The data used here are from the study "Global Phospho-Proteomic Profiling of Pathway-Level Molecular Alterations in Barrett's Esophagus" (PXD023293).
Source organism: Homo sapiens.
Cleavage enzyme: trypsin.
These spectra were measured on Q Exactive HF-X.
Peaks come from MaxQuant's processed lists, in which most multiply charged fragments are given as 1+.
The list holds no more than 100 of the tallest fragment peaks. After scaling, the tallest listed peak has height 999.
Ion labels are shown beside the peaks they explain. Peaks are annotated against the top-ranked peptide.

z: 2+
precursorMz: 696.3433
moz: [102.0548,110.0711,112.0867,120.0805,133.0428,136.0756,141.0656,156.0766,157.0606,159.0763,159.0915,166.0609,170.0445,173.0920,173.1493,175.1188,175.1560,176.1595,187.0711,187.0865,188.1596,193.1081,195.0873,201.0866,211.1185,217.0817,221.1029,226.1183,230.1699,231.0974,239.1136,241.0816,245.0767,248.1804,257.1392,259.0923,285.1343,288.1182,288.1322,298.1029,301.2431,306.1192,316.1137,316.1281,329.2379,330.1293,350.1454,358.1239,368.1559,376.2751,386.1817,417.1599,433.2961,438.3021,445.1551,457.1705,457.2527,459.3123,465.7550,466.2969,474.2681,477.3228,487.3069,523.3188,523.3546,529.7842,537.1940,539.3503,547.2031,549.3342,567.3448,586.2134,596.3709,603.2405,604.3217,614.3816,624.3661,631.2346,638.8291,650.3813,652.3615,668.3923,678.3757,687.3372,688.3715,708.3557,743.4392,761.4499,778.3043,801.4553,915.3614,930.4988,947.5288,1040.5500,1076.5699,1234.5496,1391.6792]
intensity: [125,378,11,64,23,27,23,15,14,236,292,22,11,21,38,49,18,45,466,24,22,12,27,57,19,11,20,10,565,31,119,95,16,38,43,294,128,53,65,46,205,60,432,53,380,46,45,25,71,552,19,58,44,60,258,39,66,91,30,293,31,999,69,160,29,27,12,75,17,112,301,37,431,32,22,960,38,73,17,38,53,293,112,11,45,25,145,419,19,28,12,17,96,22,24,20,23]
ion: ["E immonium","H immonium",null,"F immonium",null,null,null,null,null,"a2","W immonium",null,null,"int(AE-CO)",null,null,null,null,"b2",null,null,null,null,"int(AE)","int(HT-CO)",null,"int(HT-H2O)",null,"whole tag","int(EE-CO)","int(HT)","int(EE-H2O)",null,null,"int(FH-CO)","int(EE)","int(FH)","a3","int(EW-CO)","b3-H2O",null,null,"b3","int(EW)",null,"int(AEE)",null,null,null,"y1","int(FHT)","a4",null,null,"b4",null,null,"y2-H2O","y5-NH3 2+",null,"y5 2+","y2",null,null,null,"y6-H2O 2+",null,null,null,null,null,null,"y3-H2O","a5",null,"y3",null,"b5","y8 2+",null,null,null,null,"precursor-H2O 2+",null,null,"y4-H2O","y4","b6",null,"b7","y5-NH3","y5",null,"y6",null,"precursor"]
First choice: DAEEWFHTK(tmt) (prob. 99%)
Modifications: a TMT 6/10/11-plex tag on K9
Chemical formula: C61[13C]4H91N14[15N]O19
Explained intensity: 71%
Backbone bonds with an ion: 8 of 8
Protein match: Keratin, type I cytoskeletal 13 (KRT13, P13646)
Location: 291-299
Organism: Homo sapiens
Order not fixed by the main ion series: none